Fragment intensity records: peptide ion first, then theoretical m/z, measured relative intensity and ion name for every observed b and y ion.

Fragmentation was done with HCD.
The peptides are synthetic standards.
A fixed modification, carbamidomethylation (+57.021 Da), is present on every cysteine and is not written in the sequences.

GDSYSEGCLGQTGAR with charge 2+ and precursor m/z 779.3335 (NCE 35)
peak 173.056 109 "b2"
peak 175.119 170 "y1"
peak 246.156 34 "y2"
peak 260.088 193 "b3"
peak 303.178 142 "y3"
peak 404.225 196 "y4"
peak 532.284 84 "y5"
peak 589.305 639 "y6"
peak 702.389 322 "y7"
peak 862.420 224 "y8"
peak 919.441 999 "y9"
peak 1048.484 458 "y10"
peak 1135.516 771 "y11"
peak 1298.579 63 "y12"
peak 1385.611 17 "y13"

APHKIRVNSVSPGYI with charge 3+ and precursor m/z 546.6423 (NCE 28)
peak 132.102 331 "y1"
peak 169.097 14 "b2"
peak 295.165 89 "y2"
peak 306.156 33 "b3"
peak 434.251 9 "b4"
peak 449.239 56 "y4"
peak 458.777 4 "b8++"
peak 502.293 20 "b9++"
peak 546.296 243 "y10++"
peak 551.828 58 "b10++"
peak 595.344 250 "b11++"
peak 643.870 10 "b12++"
peak 672.381 999 "b13++"
peak 753.912 512 "b14++"
peak 1003.580 6 "b9"
peak 1102.648 17 "b10"
peak 1189.680 18 "b11"
peak 1343.754 13 "b13"

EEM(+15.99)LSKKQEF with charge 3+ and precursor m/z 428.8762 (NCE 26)
peak 166.086 436 "y1"
peak 259.092 8 "b2"
peak 295.129 12 "y2"
peak 340.192 101 "y5++"
peak 383.708 795 "y6++"
peak 440.250 999 "y7++"
peak 495.750 35 "b8++"
peak 513.768 842 "y8++"
peak 560.271 82 "b9++"
peak 578.289 195 "y9++"
peak 679.377 44 "y5"
peak 766.409 77 "y6"
peak 879.493 13 "y7"

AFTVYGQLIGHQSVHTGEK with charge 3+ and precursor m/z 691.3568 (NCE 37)
peak 147.113 999 "y1"
peak 219.113 756 "b2"
peak 320.160 397 "b3"
peak 333.177 151 "y3"
peak 434.225 244 "y4"
peak 571.283 510 "y5"
peak 653.349 177 "y12++"
peak 745.889 200 "y14++"
peak 757.384 431 "y7"
peak 827.421 226 "y15++"
peak 1079.523 677 "y10"
peak 1192.607 455 "y11"

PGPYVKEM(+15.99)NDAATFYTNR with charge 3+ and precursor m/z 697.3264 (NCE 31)
peak 155.081 481 "b2"
peak 175.119 477 "y1"
peak 390.210 325 "y3"
peak 415.198 128 "b4"
peak 514.266 343 "b5"
peak 553.273 610 "y4"
peak 574.258 89 "b10++"
peak 645.295 67 "b12++"
peak 700.341 771 "y5"
peak 788.857 110 "y13++"
peak 801.389 999 "y6"
peak 838.391 111 "y14++"
peak 872.426 689 "y7"
peak 943.463 339 "y8"
peak 968.449 125 "y16++"
peak 996.960 277 "y17++"
peak 1058.490 106 "y9"

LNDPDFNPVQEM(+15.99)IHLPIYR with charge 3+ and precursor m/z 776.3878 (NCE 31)
peak 175.119 145 "y1"
peak 228.134 426 "b2"
peak 338.182 56 "y2"
peak 343.161 496 "b3"
peak 548.319 831 "y4"
peak 555.241 29 "b5"
peak 594.316 42 "y9++"
peak 658.345 122 "y10++"
peak 661.403 262 "y5"
peak 702.309 63 "b6"
peak 707.879 79 "y11++"
peak 756.406 999 "y12++"
peak 798.462 250 "y6"
peak 813.427 345 "y13++"
peak 816.352 43 "b7"
peak 886.961 217 "y14++"
peak 911.546 87 "y7"
peak 944.475 135 "y15++"
peak 993.001 491 "y16++"
peak 1050.515 106 "y17++"
peak 1058.582 57 "y8"
peak 1107.536 37 "y18++"
peak 1187.624 73 "y9"
peak 1315.683 97 "y10"
peak 1511.804 62 "y12"

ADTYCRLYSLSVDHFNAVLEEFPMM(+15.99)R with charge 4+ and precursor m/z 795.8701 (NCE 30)
peak 175.119 65 "y1"
peak 187.071 20 "b2"
peak 275.627 258 "y4++"
peak 288.119 15 "b3"
peak 349.162 49 "y5++"
peak 453.195 48 "y3"
peak 534.746 12 "y8++"
peak 550.248 775 "y4"
peak 671.976 22 "b17+++"
peak 697.316 325 "y5"
peak 826.359 321 "y6"
peak 841.386 88 "b14++"
peak 880.398 37 "b7"
peak 914.920 148 "b15++"
peak 955.401 272 "y7"
peak 971.941 354 "b16++"
peak 1007.460 999 "b17++"
peak 1056.994 588 "b18++"
peak 1068.485 215 "y8"
peak 1113.536 231 "b19++"
peak 1130.494 17 "b9"
peak 1178.057 117 "b20++"
peak 1242.579 109 "b21++"
peak 1243.578 189 "b10"
peak 1429.678 41 "b12"
peak 1544.705 40 "b13"

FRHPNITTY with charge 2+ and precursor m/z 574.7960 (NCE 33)
peak 182.081 273 "y1"
peak 283.129 383 "y2"
peak 304.177 193 "b2"
peak 326.669 999 "b5++"
peak 383.211 370 "b6++"
peak 384.177 28 "y3"
peak 433.735 194 "b7++"
peak 441.236 450 "b3"
peak 484.259 114 "b8++"
peak 538.288 26 "b4"
peak 652.331 409 "b5"
peak 708.356 33 "y6"
peak 765.415 293 "b6"
peak 845.415 20 "y7"
peak 866.463 176 "b7"
peak 967.511 60 "b8"

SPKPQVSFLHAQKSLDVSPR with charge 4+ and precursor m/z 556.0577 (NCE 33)
peak 157.097 418 "b3++"
peak 175.119 144 "y1"
peak 185.092 319 "b2"
peak 269.653 28 "b5++"
peak 272.172 194 "y2"
peak 313.187 301 "b3"
peak 319.187 56 "b6++"
peak 343.695 23 "y6++"
peak 359.204 492 "y3"
peak 362.703 114 "b7++"
peak 398.221 37 "b11+++"
peak 410.240 33 "b4"
peak 413.226 387 "y11+++"
peak 436.237 41 "b8++"
peak 450.921 89 "y12+++"
peak 451.259 193 "y8++"
peak 458.272 919 "y4"
peak 492.779 32 "b9++"
peak 499.944 60 "y13+++"
peak 512.616 43 "b14+++"
peak 515.288 84 "y9++"
peak 528.955 77 "y14+++"
peak 538.298 274 "b5"
peak 550.310 88 "b15+++"
peak 550.807 401 "y10++"
peak 561.309 126 "b10++"
peak 573.299 999 "y5"
peak 588.653 134 "b16+++"
peak 596.827 61 "b11++"
peak 619.336 880 "y11++"
peak 637.015 981 "y17+++"
peak 660.857 129 "b12++"
peak 675.878 242 "y12++"
peak 679.713 217 "y18+++"
peak 686.383 300 "y6"
peak 724.399 119 "b7"
peak 724.904 129 "b13++"
peak 749.412 233 "y13++"
peak 768.420 62 "b14++"
peak 773.415 352 "y7"
peak 792.928 359 "y14++"
peak 842.462 387 "y15++"
peak 871.467 203 "b8"
peak 901.510 170 "y8"
peak 906.492 112 "y16++"
peak 984.551 133 "b9"
peak 1029.569 122 "y9"
peak 1100.606 109 "y10"
peak 1237.665 30 "y11"

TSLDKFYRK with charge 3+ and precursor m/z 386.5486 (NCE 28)
peak 147.113 28 "y1"
peak 189.087 134 "b2"
peak 233.642 5 "y3++"
peak 302.171 3 "b3"
peak 303.214 42 "y2"
peak 307.176 57 "y4++"
peak 371.224 338 "y5++"
peak 417.198 7 "b4"
peak 428.737 419 "y6++"
peak 466.277 260 "y3"
peak 485.279 568 "y7++"
peak 506.267 7 "b8++"
peak 528.795 999 "y8++"
peak 545.293 3 "b5"
peak 613.346 509 "y4"
peak 741.441 150 "y5"
peak 856.468 207 "y6"
peak 969.552 3 "y7"

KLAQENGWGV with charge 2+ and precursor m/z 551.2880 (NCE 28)
peak 118.086 561 "y1"
peak 175.108 999 "y2"
peak 242.186 43 "b2"
peak 313.223 70 "b3"
peak 361.187 71 "y3"
peak 371.198 48 "b7++"
peak 441.282 42 "b4"
peak 464.238 40 "b8++"
peak 492.749 128 "b9++"
peak 570.325 82 "b5"
peak 661.294 40 "y6"
peak 684.367 110 "b6"
peak 741.389 455 "b7"
peak 789.353 35 "y7"
peak 927.468 885 "b8"
peak 984.490 604 "b9"

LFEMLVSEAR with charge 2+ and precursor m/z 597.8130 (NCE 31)
peak 175.119 81 "y1"
peak 246.156 152 "y2"
peak 261.160 376 "b2"
peak 375.199 67 "y3"
peak 390.202 257 "b3"
peak 462.231 414 "y4"
peak 521.243 92 "b4"
peak 561.299 519 "y5"
peak 634.327 21 "b5"
peak 674.383 471 "y6"
peak 805.424 519 "y7"
peak 934.466 999 "y8"
peak 1081.535 182 "y9"

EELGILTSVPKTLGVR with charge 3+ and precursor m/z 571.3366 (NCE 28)
peak 175.119 19 "y1"
peak 259.092 176 "b2"
peak 331.209 14 "y3"
peak 372.177 15 "b3"
peak 385.748 94 "y7++"
peak 429.198 18 "b4"
peak 435.282 21 "y8++"
peak 478.798 64 "y9++"
peak 529.322 364 "y10++"
peak 542.282 9 "b5"
peak 545.341 22 "y5"
peak 585.864 999 "y11++"
peak 642.406 164 "y12++"
peak 670.917 778 "y13++"
peak 727.459 374 "y14++"
peak 770.488 205 "y7"
peak 791.980 17 "y15++"
peak 869.557 18 "y8"
peak 956.589 37 "y9"
peak 1057.636 29 "y10"